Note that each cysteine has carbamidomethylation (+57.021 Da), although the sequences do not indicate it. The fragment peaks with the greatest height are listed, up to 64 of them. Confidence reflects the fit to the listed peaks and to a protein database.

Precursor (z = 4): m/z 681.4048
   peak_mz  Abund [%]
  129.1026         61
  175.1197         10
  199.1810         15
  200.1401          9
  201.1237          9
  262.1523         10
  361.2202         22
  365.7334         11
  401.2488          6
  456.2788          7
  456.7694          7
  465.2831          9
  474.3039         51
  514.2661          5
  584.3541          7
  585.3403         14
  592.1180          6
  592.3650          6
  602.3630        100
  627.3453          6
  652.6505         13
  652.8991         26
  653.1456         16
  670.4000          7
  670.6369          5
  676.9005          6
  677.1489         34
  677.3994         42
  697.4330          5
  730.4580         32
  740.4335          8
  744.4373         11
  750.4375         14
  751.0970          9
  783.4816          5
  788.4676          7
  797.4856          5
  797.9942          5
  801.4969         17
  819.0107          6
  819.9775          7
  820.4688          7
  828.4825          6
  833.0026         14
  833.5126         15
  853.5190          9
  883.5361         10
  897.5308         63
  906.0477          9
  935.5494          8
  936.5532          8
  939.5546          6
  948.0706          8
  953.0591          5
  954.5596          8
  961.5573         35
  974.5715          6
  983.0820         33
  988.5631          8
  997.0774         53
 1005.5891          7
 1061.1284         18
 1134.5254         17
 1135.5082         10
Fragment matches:
175.1197  y1
262.1523  y2
361.2202  y3
474.3039  y4
602.3630  y5
730.4580  y6
365.7334  y6++
801.4969  y7
401.2488  y7++
465.2831  y8++
828.4825  y15++
935.5494  y17++
592.1180  y21++++
652.6505  y23++++
514.2661  b4
627.3453  b5
740.4335  b6
853.5190  b7
954.5596  b8
697.4330  b12++
797.4856  b14++
833.0026  b15++
897.5308  b16++
961.5573  b17++
997.0774  b18++
1061.1284  b19++
750.4375  b20+++
584.3541  y5-H2O
585.3403  y5-NH3
783.4816  y7-H2O
456.2788  y8-H2O++
456.7694  y8-NH3++
819.9775  y15-NH3++
983.0820  y18-H2O++
936.5532  b8-H2O
953.0591  b17-NH3++
988.5631  b18-NH3++
201.1237  a2
676.9005  precursor-H2O++++
677.1489  precursor-NH3++++
200.1401  internal-AK
592.3650  y21++++ M+1
652.8991  y23++++ M+1
653.1456  y23++++ M+2
677.3994  precursor-NH3++++ M+1
797.9942  b14++ M+1
Top candidate: DLERILLTLGIRLSAEQAKQLVSR [0.99]
Modifications: none
Monoisotopic mass: 2721.5865 Da
Precursor mass error: +1.3 ppm
Share of listed intensity explained: 79%
Backbone bonds with an ion: 19 of 23
Protein: Cell cycle and apoptosis regulator protein 2 (CCAR2, Q8N163)
Position in protein: 724-747
Protein's organism: Homo sapiens
Neutral mass: 2721.590 Da
Residues whose order the peaks leave open: L2-E3, G10-R12, L13-S14

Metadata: The analysed material came from Homo sapiens. The digestion used trypsin. Fragmentation method: HCD.